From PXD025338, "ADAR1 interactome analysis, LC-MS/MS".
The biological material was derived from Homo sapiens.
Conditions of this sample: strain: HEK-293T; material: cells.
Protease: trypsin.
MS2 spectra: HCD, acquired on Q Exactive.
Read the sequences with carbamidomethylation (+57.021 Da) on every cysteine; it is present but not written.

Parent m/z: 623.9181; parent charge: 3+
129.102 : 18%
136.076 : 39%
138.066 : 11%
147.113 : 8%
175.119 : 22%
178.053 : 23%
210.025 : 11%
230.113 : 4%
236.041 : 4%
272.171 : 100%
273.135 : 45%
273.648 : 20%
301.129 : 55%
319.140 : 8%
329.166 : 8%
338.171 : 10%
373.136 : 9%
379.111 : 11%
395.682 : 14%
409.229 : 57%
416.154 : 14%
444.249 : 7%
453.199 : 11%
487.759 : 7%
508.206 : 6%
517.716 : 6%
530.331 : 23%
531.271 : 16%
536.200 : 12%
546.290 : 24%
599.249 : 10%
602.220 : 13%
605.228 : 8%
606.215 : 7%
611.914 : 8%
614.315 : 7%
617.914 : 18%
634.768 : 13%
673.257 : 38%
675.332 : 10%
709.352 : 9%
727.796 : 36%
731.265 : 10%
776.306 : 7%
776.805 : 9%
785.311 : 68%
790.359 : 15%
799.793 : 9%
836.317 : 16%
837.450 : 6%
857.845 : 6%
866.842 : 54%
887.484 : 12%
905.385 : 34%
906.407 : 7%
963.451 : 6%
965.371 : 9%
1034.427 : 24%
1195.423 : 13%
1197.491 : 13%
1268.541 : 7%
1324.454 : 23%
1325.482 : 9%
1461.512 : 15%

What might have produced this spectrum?
* HYN(+0.98)GEAYEDDEHHPR: 99%

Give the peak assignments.
136.076 [imm Y], 175.119 [y1], 272.171 [y2], 273.135 [a2], 273.648 [y4^2], 301.129 [b2], 329.166 [y5-18^2], 338.171 [y5^2], 373.136 [internal-N(+0.98)GEA], 395.682 [y6^2], 409.229 [y3], 416.154 [b3], 453.199 [y7^2], 517.716 [y8^2], 546.290 [y4], 599.249 [y9^2], 602.220 [b5], 617.914 [precursor-18^3], 634.768 [y10^2], 673.257 [b6], 675.332 [y5], 727.796 [y12^2], 731.265 [b12^2], 776.306 [y13-18^2], 776.805 [y13-17^2], 785.311 [y13^2], 790.359 [y6], 799.793 [b13^2], 836.317 [b7], 857.845 [y14-18^2], 866.842 [y14^2], 905.385 [y7], 965.371 [b8], 1034.427 [y8], 1195.423 [b10], 1197.491 [y9], 1268.541 [y10], 1324.454 [b11], 1461.512 [b12]

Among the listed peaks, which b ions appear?
b2, b3, b5, b6, b7, b8, b10, b11, b12 and b13.

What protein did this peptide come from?
DnaJ homolog subfamily A member 1 (DNAJA1, P31689), residues 375 to 389.

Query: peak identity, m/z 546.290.
The peak at m/z 546.290 belongs to y4, i.e. the last 4 residues (HHPR), charge 1+.